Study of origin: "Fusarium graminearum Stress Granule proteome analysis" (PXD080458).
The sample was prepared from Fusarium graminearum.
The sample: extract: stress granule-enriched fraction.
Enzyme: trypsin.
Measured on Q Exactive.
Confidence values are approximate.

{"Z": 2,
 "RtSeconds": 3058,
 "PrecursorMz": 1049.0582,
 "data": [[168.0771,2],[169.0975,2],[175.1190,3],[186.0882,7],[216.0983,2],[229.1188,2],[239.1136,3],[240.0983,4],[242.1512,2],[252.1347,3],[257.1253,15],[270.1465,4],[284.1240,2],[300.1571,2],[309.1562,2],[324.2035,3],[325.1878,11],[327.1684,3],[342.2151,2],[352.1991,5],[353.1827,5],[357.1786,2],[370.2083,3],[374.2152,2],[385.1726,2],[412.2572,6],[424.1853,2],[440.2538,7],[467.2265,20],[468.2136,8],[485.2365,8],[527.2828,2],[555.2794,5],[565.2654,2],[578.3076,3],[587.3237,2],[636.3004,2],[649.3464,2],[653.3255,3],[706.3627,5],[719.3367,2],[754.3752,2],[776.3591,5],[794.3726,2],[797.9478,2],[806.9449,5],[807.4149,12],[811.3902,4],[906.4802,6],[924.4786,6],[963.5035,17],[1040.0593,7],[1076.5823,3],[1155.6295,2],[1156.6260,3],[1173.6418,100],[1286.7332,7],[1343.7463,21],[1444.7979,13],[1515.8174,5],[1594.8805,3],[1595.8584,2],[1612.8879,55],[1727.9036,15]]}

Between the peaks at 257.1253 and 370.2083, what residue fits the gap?
The residue mass of leucine or isoleucine (L/I) is 113.0841, which matches the gap of 113.0830.

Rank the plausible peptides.
#1 QGAIDPATGLPIGVTGAGFAQR 99%

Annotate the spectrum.
175.1190: y_1+; 374.2152: y_3+; 578.3076: y_5+; 649.3464: y_6+; 706.3627: y_7+; 807.4149: y_8+; 906.4802: y_9+; 963.5035: y_10+; 1076.5823: y_11+; 1173.6418: y_12+; 587.3237: y_12++; 1286.7332: y_13+; 1343.7463: y_14+; 1444.7979: y_15+; 1515.8174: y_16+; 1612.8879: y_17+; 806.9449: y_17++; 1727.9036: y_18+; 186.0882: b_2+; 257.1253: b_3+; 370.2083: b_4+; 485.2365: b_5+; 653.3255: b_7+; 754.3752: b_8+; 811.3902: b_9+; 924.4786: b_10+; 1155.6295: y_12-H2O+; 1156.6260: y_12-NH3+; 1594.8805: y_17-H2O+; 1595.8584: y_17-NH3+; 797.9478: y_17-H2O++; 168.0771: b_2-H2O+; 239.1136: b_3-H2O+; 240.0983: b_3-NH3+; 352.1991: b_4-H2O+; 353.1827: b_4-NH3+; 467.2265: b_5-H2O+; 468.2136: b_5-NH3+; 565.2654: b_6-NH3+; 636.3004: b_7-NH3+; 794.3726: b_9-NH3+; 342.2151: a_4+; 1040.0593: prec-H2O++; 169.0975: int(PA); 229.1188: int(ID); 242.1512: int(GAI); 252.1347: int(PAT-H2O); 270.1465: int(PAT); 284.1240: int(DPA); 300.1571: int(AID); 327.1684: int(PATG); 357.1786: int(GAID); 385.1726: int(DPAT); 440.2538: int(PATGL)

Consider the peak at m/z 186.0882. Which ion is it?
At m/z 186.0882 the ion is b_2+, which denotes the first 2 residues (QG), charge 1+.